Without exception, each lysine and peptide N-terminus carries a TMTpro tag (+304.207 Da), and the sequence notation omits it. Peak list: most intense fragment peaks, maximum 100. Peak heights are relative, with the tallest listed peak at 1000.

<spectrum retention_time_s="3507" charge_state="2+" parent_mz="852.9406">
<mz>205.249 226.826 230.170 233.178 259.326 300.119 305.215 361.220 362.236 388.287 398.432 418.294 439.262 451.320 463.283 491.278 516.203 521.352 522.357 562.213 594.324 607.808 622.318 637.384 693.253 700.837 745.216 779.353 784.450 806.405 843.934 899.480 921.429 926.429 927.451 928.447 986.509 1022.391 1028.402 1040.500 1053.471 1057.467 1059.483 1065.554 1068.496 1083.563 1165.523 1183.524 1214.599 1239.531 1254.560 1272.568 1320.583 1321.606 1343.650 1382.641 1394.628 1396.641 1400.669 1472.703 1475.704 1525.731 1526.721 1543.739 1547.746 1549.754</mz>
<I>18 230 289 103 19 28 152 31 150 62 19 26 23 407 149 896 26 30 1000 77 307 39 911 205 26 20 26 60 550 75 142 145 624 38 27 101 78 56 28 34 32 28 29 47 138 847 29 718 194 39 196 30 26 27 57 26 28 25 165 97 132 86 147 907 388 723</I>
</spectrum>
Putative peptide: GEMPSDFDAK
Conf.: very strong
Mods: only the fixed ones
Elemental formula: C62[13C]14H119N13[15N]4O24S
Matched intensity: 66%
Cleavages seen: 9 of 9
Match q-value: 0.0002
Order taken from the database: none
Annotated peaks:
- y2, 522.357
- b3, 622.318
- b2, 491.278
- y7, 1083.563
- b8, 1183.524
- b6, 921.429
- y4, 784.450
- y1, 451.320
- a3, 594.324
- y3, 637.384
- b9, 1254.560
- y8, 1214.599
- whole tag, 305.215
- b1, 362.236
- a2, 463.283
- y5, 899.480
- p-H2O^2, 843.934
- b7, 1068.496
- y6, 986.509
- internal PSDFD, 562.213
- b5, 806.405
- y9, 1343.650
- y7-H2O, 1065.554
- y8^2, 607.808
- a7, 1040.500
- b8-H2O, 1165.523
- internal PSD, 300.119

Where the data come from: Digestion was done with trypsin. The experiment used Orbitrap Fusion Lumos as its mass spectrometer.